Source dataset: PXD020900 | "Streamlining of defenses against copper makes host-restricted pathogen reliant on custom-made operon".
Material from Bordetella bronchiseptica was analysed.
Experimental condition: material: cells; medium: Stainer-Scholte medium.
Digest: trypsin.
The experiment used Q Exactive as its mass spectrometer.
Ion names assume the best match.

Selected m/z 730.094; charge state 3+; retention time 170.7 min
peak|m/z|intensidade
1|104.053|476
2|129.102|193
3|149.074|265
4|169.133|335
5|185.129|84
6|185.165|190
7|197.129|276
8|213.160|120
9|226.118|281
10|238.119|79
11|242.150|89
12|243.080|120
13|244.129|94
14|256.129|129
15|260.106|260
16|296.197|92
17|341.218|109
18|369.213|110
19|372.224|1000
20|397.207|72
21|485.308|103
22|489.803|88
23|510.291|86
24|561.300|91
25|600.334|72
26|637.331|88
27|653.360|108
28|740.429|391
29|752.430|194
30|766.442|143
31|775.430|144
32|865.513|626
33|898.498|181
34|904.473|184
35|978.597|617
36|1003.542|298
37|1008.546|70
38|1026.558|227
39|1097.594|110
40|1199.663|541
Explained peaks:
  372.224 y3
  485.308 y4
  740.429 y7
  898.498 y9
  1026.558 y11
  1097.594 y12
  213.160 b2
  341.218 b4
  752.430 b8
  865.513 b9
  978.597 b10
  489.803 b10^2
  129.102 y1-18
  1008.546 y11-18
  185.165 a2
  185.129 int AI
  226.118 int PQ
  238.119 int GTP-18
  242.150 int IAG
  256.129 int GTP
  369.213 int PSAL
  397.207 int PDAI
  510.291 int PDAIL
First choice: LVGAKPDAILIAGAGTPSALPQK (strong)
Share of listed intensity explained: 59%
Cleavages seen: 11 of 22
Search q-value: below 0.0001
Neutral mass: 2187.260 Da
Looks chimeric with: MQPVVETLSGLER (2+), giving b2 260.106, y5 561.300, y7 775.430, y8 904.473, y9 1003.542, y11 1199.663